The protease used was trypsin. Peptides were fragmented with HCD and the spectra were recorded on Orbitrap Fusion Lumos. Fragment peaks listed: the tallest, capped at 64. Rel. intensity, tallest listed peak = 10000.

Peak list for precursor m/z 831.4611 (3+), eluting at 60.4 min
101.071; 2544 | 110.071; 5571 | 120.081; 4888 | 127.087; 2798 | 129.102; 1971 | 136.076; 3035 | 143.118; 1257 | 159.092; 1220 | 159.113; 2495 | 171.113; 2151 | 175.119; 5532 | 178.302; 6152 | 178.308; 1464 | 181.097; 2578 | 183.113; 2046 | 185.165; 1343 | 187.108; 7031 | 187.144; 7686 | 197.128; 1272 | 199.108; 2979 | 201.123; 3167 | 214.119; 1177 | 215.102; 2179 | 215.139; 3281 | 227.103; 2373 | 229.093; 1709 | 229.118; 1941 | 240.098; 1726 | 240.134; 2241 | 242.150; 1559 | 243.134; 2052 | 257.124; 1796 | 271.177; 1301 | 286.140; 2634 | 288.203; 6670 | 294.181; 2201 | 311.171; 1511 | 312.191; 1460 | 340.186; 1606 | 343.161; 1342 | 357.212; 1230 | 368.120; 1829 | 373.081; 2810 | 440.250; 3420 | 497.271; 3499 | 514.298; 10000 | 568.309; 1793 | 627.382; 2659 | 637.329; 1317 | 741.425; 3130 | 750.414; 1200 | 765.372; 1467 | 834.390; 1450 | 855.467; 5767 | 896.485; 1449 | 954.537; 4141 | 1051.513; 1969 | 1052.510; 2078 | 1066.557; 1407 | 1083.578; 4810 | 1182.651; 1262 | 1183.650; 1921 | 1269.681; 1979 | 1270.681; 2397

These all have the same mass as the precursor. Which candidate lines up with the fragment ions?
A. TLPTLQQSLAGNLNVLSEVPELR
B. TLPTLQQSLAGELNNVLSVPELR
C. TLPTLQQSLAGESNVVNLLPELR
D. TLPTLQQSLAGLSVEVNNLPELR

Result: D, TLPTLQQSLAGLSVEVNNLPELR.

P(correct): 0.99
Peaks accounted for:
101.071,immonium Q
175.119,y1
187.144,a2
197.128,b2-H2O
215.139,b2
242.150,int(LAG)
271.177,y2-NH3
288.203,y2
294.181,b3-H2O
312.191,b3
340.186,int(LPE)
343.161,int(EVN)
357.212,int(GLSV)
440.250,int(PTLQ)
497.271,y4-NH3
514.298,y4
568.309,int(PTLQQ)
627.382,y5
741.425,y6
855.467,y7
954.537,y8
1066.557,y9-NH3
1083.578,y9
1182.651,y10
1269.681,y11
1270.681,y11 M+1